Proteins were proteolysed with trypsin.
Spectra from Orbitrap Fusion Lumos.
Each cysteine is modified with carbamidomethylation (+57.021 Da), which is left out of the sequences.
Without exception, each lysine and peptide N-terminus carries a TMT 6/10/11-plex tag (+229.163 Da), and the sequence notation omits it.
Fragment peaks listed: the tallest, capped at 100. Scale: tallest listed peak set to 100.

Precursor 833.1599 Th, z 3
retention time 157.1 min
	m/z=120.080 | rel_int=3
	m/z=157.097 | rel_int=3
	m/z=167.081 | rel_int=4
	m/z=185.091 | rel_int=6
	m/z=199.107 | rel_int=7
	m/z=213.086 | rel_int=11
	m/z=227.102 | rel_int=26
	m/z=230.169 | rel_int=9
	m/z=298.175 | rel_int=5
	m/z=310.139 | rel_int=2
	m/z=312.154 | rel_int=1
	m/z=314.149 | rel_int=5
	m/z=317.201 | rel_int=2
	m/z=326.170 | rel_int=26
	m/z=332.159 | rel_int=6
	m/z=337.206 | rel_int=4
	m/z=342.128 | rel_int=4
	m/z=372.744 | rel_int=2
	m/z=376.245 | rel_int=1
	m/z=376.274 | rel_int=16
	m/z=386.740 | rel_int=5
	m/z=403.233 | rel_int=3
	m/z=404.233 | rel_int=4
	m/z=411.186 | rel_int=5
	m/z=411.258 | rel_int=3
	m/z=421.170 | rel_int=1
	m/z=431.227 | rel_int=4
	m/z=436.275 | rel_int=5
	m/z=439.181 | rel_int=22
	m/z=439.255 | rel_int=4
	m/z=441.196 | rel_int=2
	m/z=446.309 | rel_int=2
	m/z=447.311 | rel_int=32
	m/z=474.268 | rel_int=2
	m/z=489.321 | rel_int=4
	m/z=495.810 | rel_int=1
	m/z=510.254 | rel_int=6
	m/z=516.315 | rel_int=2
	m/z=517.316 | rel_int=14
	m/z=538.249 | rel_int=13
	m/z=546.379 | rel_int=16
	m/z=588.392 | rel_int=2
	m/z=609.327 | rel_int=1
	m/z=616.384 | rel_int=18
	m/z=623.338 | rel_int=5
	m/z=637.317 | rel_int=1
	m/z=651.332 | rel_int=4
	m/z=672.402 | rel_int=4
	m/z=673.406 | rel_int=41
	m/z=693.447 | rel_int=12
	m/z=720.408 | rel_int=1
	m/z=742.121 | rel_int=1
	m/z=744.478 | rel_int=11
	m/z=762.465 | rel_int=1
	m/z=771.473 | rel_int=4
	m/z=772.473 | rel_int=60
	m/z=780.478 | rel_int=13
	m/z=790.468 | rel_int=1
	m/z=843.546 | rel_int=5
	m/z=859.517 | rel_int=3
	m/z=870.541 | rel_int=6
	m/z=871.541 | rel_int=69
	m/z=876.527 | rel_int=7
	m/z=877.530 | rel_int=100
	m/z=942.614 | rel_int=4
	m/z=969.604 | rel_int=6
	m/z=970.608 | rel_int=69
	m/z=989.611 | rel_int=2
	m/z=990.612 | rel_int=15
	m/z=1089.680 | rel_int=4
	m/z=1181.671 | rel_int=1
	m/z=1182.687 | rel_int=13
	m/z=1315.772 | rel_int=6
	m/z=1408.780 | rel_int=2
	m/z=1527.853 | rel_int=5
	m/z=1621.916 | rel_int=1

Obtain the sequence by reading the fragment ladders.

The precursor ion (m/z 833.1599, charge 3+) has a neutral mass of 2496.458 Da.

y series, C-terminal end first, starting from the mass of water plus a proton (19.018):
y1 376.274: +357.256 = K(+229.16)
y2 447.311: +71.037 = A
y3 546.379: +99.068 = V
y4 693.447: +147.068 = F
y5 780.478: +87.031 = S
y6 877.530: +97.052 = P
y7 990.612: +113.082 = L/I
y8 1089.680: +99.068 = V
y10 1315.772: +226.092 = tentatively E + P, order unknown
y12 1527.853: +212.081 = tentatively D + P, order unknown
From the last y ion to the whole peptide (MH+): 969.61 = a gap (residues unknown)

Reading the b ions from the N-terminus, with a proton (1.007) as the start:
b1 317.201: +316.194 = S with the terminal +229.16
b2 404.233: +87.032 = S
b3 517.316: +113.083 = L/I
b4 616.384: +99.068 = V
b5 673.406: +57.022 = G
b6 772.473: +99.067 = V
b7 871.541: +99.068 = V
b8 970.608: +99.067 = V
b10 1182.687: +212.079 = tentatively D + P, order unknown
b12 1408.780: +226.093 = tentatively E + P, order unknown

The steps fix SSLVGVVV{212.079}{226.093}VLPSFVAK, where a mass stands for residues that they leave open. Any L could be I.

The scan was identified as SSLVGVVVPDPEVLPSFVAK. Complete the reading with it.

PD accounts for the 212.079 gap (calc. 212.080).
PE accounts for the 226.093 gap (calc. 226.095).
Total: 2496.461 Da calculated, 2496.458 Da from the precursor.

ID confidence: 0.99
Peak annotations:
* 120.080 = imm. F
* 157.097 = int. VG
* 167.081 = int. PS-H2O
* 185.091 = int. PS
* 199.107 = int. PE-CO
* 213.086 = int. PD
* 227.102 = int. PE
* 230.169 = tag ion
* 298.175 = int. LPS
* 310.139 = int. PDP
* 312.154 = int. VPD
* 314.149 = int. PSF-H2O
* 317.201 = b1
* 326.170 = int. PEV
* 332.159 = int. PSF
* 342.128 = int. DPE
* 376.274 = y1
* 404.233 = b2
* 431.227 = int. PSFV
* 439.181 = int. PDPE
* 439.255 = int. PEVL
* 441.196 = int. DPEV
* 447.311 = y2
* 489.321 = a3
* 495.810 = y7++
* 517.316 = b3
* 538.249 = int. PDPEV
* 546.379 = y3
* 588.392 = a4
* 616.384 = b4
* 623.338 = int. PEVLPS
* 651.332 = int. PDPEVL
* 673.406 = b5
* 693.447 = y4
* 744.478 = a6
* 762.465 = y5-H2O
* 772.473 = b6
* 780.478 = y5
* 843.546 = a7
* 859.517 = y6-H2O
* 871.541 = b7
* 877.530 = y6
* 942.614 = a8
* 970.608 = b8
* 990.612 = y7
* 1089.680 = y8
* 1182.687 = b10
* 1315.772 = y10
* 1408.780 = b12
* 1527.853 = y12